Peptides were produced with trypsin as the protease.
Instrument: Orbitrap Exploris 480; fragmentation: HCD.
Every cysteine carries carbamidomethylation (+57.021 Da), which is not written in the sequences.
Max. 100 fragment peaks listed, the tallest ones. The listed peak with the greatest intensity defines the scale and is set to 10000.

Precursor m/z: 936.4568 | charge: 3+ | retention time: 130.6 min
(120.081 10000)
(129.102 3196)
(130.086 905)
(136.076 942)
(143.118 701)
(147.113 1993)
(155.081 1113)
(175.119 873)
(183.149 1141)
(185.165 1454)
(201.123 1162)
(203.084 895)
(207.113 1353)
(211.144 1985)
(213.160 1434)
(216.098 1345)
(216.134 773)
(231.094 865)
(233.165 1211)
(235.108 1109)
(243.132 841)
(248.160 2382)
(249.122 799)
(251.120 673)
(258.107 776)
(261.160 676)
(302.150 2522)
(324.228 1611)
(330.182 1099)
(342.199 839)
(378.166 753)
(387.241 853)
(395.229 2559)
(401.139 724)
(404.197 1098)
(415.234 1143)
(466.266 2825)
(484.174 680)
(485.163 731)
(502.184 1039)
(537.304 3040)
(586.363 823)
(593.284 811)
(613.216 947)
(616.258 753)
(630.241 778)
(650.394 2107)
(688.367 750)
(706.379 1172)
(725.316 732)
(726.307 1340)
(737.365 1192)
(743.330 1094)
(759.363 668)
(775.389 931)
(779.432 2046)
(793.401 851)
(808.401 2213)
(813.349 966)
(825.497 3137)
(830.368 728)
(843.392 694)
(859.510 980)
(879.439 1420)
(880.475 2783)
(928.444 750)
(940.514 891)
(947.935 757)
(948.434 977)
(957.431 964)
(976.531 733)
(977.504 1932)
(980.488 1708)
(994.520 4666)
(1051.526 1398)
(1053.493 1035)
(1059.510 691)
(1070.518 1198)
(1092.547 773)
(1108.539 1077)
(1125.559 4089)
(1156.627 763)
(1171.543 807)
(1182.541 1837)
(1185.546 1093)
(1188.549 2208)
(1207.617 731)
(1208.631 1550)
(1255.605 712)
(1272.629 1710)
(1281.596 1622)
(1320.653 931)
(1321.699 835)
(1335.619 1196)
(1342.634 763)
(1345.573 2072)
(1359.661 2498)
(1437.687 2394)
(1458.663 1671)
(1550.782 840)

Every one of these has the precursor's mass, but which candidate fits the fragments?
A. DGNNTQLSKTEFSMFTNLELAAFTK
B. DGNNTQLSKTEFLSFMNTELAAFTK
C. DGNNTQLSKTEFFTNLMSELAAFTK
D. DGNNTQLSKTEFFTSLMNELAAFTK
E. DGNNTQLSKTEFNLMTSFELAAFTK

The answer is DGNNTQLSKTEFLSFMNTELAAFTK, option B. b and y ions matched in the spectrum: 16 for A, 21 for B, 16 for C, 16 for D and 16 for E.

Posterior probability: 99%
Matched peaks: 147.11: y1 +K, 248.16: y2 +T, 395.23: y3 +F, 466.27: y4 +A, 537.30: y5 +A, 650.39: y6 +L, 779.43: y7 +E, 880.48: y8 +T, 994.52: y9 +N, 1125.56: y10 +M, 1272.63: y11 +F, 1359.66: y12 +S, 401.14: b4, 502.18: b5 +T, 630.24: b6 +Q, 743.33: b7 +L, 830.37: b8 +S, 1059.51: b10 +KT, 1188.55: b11 +E, 1335.62: b12 +F, 1171.54: b21++, 129.10: y1-H2O, 130.09: y1-NH3, 977.50: y9-NH3, 1108.54: y10-NH3, 1255.61: y11-NH3, 1342.63: y12-NH3, 980.49: y17-H2O++, 484.17: b5-H2O, 485.16: b5-NH3, 613.22: b6-NH3, 725.32: b7-H2O, 726.31: b7-NH3, 813.35: b8-NH3, 759.36: b14-H2O++, 201.12: int(LS), 207.11: int(SF-CO), 216.10: int(NT), 216.13: int(SK), 233.17: int(FL-CO), 235.11: int(SF), 243.13: int(EL), 249.12: int(FT), 261.16: int(FL), 378.17: int(TEF), 120.08: F immonium
Probably co-isolated: EKLCYVALDFEQEMATAASSSSLEK (3+), giving 737.37: y7, 808.40: y8, 879.44: y9, 1051.53: y11